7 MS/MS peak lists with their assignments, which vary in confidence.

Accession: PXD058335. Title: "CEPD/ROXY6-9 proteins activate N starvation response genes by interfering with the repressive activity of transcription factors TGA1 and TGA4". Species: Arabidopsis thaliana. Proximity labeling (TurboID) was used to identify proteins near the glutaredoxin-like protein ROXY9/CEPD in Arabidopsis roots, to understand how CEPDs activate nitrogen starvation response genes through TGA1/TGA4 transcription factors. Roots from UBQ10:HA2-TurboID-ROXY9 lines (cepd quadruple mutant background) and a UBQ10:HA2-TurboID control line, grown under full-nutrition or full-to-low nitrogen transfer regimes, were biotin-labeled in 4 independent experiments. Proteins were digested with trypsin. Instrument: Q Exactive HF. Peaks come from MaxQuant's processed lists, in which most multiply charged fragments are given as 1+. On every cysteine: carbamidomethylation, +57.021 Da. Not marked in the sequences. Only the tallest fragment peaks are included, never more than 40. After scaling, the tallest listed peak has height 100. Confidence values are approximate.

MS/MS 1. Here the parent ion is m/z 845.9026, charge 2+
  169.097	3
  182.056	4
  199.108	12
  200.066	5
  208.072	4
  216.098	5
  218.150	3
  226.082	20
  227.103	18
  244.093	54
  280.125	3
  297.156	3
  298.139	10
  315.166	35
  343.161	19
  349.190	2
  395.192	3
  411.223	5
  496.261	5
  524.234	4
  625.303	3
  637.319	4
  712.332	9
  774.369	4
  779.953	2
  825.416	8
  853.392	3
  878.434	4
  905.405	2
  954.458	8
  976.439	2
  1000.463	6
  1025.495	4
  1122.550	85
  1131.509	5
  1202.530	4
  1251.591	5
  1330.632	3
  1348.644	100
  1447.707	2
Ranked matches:
* (fo)-TNVPEPAELSEFMAK, probability 0.85
* T(fo)NVPEPAELSEFMAK, probability 0.05
These differ only in where the modification sits.
Peak labels, taking the likeliest candidate: 169.097: PA internal, 199.108: PE-CO internal, 216.098: a2, 218.150: y2, 226.082: b2-H2O, 227.103: PE internal, 244.093: b2, 298.139: EPA internal, 315.166: a3, 343.161: b3, 349.190: y3, 395.192: PEPA internal, 411.223: PAEL internal, 496.261: y4, 524.234: PEPAE internal, 625.303: y5, 637.319: PEPAEL internal, 712.332: y6, 825.416: y7, 954.458: y8, 1025.495: y9, 1122.550: y10, 1251.591: y11, 1330.632: y12-H2O, 1348.644: y12, 1447.707: y13

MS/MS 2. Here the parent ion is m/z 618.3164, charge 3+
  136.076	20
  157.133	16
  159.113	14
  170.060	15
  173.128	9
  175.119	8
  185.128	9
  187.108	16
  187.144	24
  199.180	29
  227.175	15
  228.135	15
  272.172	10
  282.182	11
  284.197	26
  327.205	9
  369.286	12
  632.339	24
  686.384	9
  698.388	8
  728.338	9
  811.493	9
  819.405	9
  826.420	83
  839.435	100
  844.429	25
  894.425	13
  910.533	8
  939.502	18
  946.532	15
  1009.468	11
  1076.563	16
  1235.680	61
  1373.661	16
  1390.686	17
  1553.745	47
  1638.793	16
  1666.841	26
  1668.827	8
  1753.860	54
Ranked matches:
* VSLYQDAHIPD(-h2o)NFVPR, probability 0.85
Peak labels: 136.076: imm Y, 159.113: a2, 175.119: y1, 187.108: b2, 272.172: y2, 282.182: b3-H2O, 826.420: y7, 939.502: y8, 1076.563: y9, 1373.661: y12-NH3, 1390.686: y12, 1553.745: y13, 1666.841: y14, 1753.860: y15

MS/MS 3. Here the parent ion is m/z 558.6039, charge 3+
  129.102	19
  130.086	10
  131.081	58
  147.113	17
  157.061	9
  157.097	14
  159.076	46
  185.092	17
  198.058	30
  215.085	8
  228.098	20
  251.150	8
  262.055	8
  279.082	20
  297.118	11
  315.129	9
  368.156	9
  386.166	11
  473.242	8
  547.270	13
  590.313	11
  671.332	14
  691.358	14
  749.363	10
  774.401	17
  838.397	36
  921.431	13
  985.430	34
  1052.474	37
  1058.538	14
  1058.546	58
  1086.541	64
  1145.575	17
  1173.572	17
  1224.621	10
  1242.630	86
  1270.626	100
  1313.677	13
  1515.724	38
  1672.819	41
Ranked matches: no reliable match

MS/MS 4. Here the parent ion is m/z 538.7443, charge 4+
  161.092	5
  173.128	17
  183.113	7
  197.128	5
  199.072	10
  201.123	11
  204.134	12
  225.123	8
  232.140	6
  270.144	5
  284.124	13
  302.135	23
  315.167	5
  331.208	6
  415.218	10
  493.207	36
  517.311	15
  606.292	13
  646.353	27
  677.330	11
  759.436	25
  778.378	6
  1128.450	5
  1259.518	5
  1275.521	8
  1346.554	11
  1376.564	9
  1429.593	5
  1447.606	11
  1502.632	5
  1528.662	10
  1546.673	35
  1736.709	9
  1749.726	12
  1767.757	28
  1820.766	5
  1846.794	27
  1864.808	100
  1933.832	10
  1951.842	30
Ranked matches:
* VTSPGEEFDKVFTAICEGK with a calcium ion in place of two protons (+37.947 Da); the site is not settled, probability 0.90
Peak labels: 173.128: a2, 183.113: b2-H2O, 201.123: b2, 204.134: y2, 270.144: b3-H2O, 284.124: PGE internal, 315.167: y3-H2O, 493.207: y4, 606.292: y5, 677.330: y6, 778.378: y7, 1128.450: b10, 1528.662: b14-H2O, 1546.673: b14, 1767.757: y15, 1846.794: y16-H2O, 1864.808: y16, 1933.832: y17-H2O, 1951.842: y17

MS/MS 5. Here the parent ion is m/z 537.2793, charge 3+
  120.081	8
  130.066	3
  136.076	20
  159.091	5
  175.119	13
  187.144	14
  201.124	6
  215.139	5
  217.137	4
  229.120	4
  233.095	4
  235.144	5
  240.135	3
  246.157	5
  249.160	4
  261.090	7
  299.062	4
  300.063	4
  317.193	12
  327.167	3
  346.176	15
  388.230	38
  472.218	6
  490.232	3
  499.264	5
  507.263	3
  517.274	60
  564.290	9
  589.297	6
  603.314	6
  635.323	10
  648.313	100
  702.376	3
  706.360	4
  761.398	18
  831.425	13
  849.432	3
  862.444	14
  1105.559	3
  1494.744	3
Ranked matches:
* LSYLS(fo)GVTIMEAAAR, probability 0.40
* LSYLSGVT(fo)IMEAAAR, probability 0.05
These differ only in where the modification sits.
Peak labels, taking the likeliest candidate: 136.076: imm Y, 175.119: y1, 187.144: TI-CO internal, 201.124: b2, 215.139: TI internal, 229.120: LS(fo) internal, 233.095: ME-CO internal, 246.157: y2, 261.090: ME internal, 317.193: y3, 346.176: b3-H2O, 388.230: y4, 499.264: y5-H2O, 517.274: y5, 648.313: y6, 761.398: y7, 831.425: b8-H2O, 849.432: b8, 862.444: y8

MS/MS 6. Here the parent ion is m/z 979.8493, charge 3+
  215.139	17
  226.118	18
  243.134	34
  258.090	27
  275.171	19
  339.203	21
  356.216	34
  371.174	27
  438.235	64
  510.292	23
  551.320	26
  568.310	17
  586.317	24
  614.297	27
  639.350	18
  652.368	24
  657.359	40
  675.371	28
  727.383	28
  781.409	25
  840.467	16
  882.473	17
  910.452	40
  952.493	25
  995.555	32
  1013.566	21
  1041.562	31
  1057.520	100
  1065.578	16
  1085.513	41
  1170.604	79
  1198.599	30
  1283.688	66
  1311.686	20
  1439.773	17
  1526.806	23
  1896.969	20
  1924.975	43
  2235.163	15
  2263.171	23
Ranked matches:
* ELLFTAPGALPCLS(fo)GVILFEETLYQK, probability 0.55
Peak labels: 215.139: a2, 226.118: APG internal, 243.134: b2, 258.090: PC internal, 275.171: y2, 339.203: PGAL internal, 356.216: b3, 371.174: LPC internal, 438.235: y3, 551.320: y4, 652.368: y5, 657.359: b6-H2O, 675.371: b6, 781.409: y6, 882.473: b9-H2O, 910.452: y7, 995.555: b10-H2O, 1013.566: b10, 1057.520: y8, 1170.604: y9, 1283.688: y10, 1439.773: y12, 1924.975: y16, 2263.171: y20

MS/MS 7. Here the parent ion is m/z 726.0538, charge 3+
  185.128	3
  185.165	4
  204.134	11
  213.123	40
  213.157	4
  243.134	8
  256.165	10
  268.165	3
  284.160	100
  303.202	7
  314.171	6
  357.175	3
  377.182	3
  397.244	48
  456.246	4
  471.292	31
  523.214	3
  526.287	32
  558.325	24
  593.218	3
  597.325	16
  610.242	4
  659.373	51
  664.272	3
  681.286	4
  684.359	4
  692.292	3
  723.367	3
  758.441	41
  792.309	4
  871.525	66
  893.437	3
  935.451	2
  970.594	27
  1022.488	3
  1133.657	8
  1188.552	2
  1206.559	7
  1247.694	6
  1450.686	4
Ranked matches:
* (fo)-LAALEASGSTNYVLVTSPAVGK, probability 0.90
Peak labels: 185.128: a2, 204.134: y2, 213.123: b2, 243.134: LE internal, 256.165: a3, 268.165: PAV internal, 284.160: b3, 303.202: y3, 314.171: ALE internal, 357.175: TSPA internal, 377.182: NYV internal, 397.244: b4, 471.292: y5, 526.287: b5, 558.325: y6, 597.325: b6, 659.373: y7, 684.359: b7, 723.367: b8-H2O, 758.441: y8, 871.525: y9, 970.594: y10, 1133.657: y11, 1188.552: b12-H2O, 1206.559: b12, 1247.694: y12